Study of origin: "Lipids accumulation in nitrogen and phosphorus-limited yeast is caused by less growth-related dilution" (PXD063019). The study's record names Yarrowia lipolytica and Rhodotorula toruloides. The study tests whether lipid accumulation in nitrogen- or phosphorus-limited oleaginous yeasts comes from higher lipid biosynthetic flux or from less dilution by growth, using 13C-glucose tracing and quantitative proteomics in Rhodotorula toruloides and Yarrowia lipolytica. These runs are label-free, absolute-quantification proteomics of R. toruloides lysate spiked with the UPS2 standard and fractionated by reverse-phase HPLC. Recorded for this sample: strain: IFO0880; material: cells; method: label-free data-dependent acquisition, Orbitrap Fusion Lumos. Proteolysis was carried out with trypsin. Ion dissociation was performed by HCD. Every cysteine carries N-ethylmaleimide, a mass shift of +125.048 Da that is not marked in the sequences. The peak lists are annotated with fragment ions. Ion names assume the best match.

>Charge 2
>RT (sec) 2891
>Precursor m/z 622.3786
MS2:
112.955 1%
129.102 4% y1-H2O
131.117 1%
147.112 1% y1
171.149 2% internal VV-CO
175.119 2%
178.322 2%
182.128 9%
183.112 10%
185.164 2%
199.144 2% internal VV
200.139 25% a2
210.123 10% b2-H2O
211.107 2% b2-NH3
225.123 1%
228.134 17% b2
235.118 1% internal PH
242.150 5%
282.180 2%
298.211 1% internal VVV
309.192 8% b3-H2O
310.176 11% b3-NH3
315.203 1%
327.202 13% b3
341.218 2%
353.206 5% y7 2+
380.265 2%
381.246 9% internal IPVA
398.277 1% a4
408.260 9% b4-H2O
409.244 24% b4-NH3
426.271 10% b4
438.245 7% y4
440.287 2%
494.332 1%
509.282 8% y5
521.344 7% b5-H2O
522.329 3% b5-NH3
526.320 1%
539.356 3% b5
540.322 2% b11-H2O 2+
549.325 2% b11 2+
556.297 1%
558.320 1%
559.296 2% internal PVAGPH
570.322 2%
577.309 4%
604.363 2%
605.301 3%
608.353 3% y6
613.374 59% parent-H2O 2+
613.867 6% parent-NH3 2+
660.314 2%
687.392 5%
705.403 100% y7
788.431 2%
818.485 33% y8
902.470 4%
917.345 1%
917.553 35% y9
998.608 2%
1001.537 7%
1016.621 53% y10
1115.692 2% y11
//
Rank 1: QVVVIPVAGPHK
Conf.: 0.99
Mods: none | Chemical formula: C58H98N16O14 | Monoisotopic mass: 1242.7448 Da | Bond coverage: 9 of 11